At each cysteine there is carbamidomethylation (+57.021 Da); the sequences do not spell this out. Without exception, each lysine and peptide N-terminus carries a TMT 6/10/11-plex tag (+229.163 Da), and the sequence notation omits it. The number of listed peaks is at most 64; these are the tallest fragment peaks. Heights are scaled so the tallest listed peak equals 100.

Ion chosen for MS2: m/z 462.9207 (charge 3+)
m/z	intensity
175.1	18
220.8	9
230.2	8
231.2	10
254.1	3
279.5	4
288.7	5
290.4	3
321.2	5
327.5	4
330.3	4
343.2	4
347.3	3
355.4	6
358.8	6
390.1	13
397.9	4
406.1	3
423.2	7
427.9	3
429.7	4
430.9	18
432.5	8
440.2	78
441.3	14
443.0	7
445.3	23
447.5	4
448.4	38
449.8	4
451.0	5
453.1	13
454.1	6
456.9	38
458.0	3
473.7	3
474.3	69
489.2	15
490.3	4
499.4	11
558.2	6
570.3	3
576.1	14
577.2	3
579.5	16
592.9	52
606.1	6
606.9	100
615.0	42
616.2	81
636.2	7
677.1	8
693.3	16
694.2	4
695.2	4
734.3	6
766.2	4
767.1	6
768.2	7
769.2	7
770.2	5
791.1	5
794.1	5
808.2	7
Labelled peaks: {"606.9": "b10^2", "440.2": "y4", "474.3": "b7^2", "456.9": "precursor-H2O^3", "175.1": "y1", "489.2": "b2", "576.1": "b3", "441.3": "y4 M+1", "390.1": "b1", "499.4": "y10^2", "220.8": "y4^2", "423.2": "y4-NH3", "734.3": "b5", "449.8": "y9^2", "343.2": "y3", "577.2": "b3 M+1"}
Best candidate: CVSTGGRPPAR
Conf.: 0.99
Precursor mass error: +0.2 ppm
Bonds covered: 7 of 10
Species: Mus musculus
Measured neutral mass: 1385.740 Da
Stretches of unproven order: T4-G5, G6-R7, P9-A10

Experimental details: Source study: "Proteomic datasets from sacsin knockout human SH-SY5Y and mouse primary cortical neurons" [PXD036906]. The sample is from Mus musculus. The digestion used trypsin. Note that fragmentation was by CID. Low-resolution MS/MS; allow 0.5 m/z on fragment masses.